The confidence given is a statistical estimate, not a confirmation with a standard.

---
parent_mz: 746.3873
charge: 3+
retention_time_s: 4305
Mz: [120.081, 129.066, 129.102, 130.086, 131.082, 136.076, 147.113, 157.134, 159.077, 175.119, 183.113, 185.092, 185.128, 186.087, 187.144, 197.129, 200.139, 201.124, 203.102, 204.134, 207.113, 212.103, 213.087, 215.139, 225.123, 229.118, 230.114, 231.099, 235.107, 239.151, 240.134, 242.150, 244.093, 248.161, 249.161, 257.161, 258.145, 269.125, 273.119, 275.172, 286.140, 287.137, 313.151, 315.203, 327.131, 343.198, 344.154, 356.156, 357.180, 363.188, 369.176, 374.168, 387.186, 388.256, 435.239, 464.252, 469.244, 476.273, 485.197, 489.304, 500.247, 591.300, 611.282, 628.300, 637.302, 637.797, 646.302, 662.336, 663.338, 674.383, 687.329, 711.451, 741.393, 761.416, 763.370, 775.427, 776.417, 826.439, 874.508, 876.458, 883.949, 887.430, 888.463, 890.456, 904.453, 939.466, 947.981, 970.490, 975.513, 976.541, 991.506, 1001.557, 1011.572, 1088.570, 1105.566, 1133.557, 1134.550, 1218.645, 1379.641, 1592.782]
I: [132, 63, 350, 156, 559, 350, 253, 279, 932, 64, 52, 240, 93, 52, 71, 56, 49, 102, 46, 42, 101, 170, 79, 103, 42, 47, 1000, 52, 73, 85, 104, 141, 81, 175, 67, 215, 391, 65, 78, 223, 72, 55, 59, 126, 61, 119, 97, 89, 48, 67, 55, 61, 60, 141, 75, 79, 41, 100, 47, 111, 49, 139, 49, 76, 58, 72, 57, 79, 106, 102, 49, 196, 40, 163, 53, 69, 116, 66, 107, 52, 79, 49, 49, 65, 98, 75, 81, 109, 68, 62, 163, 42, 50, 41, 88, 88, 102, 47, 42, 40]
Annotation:
129.10  y1-18
130.09  y1-17
131.08  a2
136.08  immonium Y
147.11  y1
157.13  internal-AI-28
159.08  b2
185.13  internal-AI
186.09  internal-GQ
187.14  internal-IT-28
197.13  internal-IT-18
201.12  internal-DI-28
203.10  internal-TE-28
212.10  b3-18
213.09  internal-TE-18
215.14  internal-IT
229.12  internal-DI
230.11  b3
231.10  internal-TE
242.15  internal-IQ
244.09  internal-QD
257.16  y2-18
258.15  y2-17
269.13  internal-GQT-18
273.12  internal-SGQ
275.17  y2
287.14  internal-GQT
315.20  a4
343.20  b4
357.18  internal-IQD
374.17  internal-SGQT
388.26  y3
489.30  y4
500.25  internal-DIDR
674.38  y6
761.42  y7
826.44  y14^2
883.95  y15^2
890.46  y8
939.47  y16-17^2
947.98  y16^2
970.49  b9
991.51  y9
1105.57  a10
1133.56  b10
Potential peptides:
1. SAAIQDIDRYITESGQTIQK (confidence 99%)
Modified residues: none
Elemental formula: C95H157N27O35
Calculated monoisotopic mass: 2236.1335 Da
Precursor error: +2.9 ppm
Share of listed intensity explained: 65%
Protein's organism: Treponema denticola
Precursor neutral mass: 2236.140 Da
Residues the ladder does not order: S1-A2, I7-R9, G15-Q16

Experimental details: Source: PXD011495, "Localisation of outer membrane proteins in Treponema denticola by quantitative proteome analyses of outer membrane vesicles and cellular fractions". organism=Treponema denticola ATCC 35405. Experimental condition: strain: ATCC 35405. Enzymatic digestion was performed using trypsin. Run on Q Exactive, fragmented with HCD.